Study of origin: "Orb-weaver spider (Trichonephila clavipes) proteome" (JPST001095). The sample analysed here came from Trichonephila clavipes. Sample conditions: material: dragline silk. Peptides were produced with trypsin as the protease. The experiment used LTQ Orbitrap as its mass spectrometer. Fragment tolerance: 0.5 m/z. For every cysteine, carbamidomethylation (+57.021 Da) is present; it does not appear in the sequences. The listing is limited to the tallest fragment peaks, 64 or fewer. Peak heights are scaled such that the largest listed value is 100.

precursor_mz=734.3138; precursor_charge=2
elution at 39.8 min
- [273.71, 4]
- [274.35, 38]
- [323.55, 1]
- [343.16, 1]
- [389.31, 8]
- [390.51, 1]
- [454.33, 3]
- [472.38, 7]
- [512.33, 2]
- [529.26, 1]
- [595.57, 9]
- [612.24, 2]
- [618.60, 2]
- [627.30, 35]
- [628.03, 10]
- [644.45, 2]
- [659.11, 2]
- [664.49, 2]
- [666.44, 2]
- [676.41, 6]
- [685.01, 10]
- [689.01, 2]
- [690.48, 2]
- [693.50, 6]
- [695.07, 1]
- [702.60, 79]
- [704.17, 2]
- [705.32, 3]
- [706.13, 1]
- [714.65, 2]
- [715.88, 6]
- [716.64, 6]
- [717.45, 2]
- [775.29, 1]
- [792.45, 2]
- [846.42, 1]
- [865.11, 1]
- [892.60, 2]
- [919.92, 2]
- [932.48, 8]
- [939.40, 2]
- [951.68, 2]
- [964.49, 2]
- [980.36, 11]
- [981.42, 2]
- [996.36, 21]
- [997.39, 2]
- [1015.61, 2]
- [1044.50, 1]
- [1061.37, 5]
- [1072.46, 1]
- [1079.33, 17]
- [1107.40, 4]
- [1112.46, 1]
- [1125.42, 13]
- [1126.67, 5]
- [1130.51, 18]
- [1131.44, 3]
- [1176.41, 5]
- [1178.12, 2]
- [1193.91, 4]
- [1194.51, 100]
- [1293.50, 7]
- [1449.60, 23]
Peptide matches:
#1 VDKEGM(ox)QCDDVR: very strong, 99%
PTMs: oxidation on M6
Chemical formula: C56H94N18O24S2
Intensity explained: 54%
Bonds covered: 9 of 11
From protein: Spider silk-constituting element SpiCE-NMa1 (SpiCE-NMa1, A0A8X6WFD3)
Position in protein: 32-43
Protein's organism: Trichonephila clavipes
Precursor neutral mass: 1466.613 Da
Residues the ladder does not order: G5-M6, C8-D9
Matched peaks: 274.35 y2, 389.31 y3, 390.51 y3 isotope, 454.33 b4-H2O, 472.38 b4, 627.30 y10++, 664.49 y5, 676.41 b6, 685.01 y11++, 996.36 y8, 997.39 y8 isotope, 1061.37 b9-H2O, 1079.33 b9, 1107.40 y9-H2O, 1125.42 y9, 1176.41 b10-H2O, 1194.51 b10, 1293.50 b11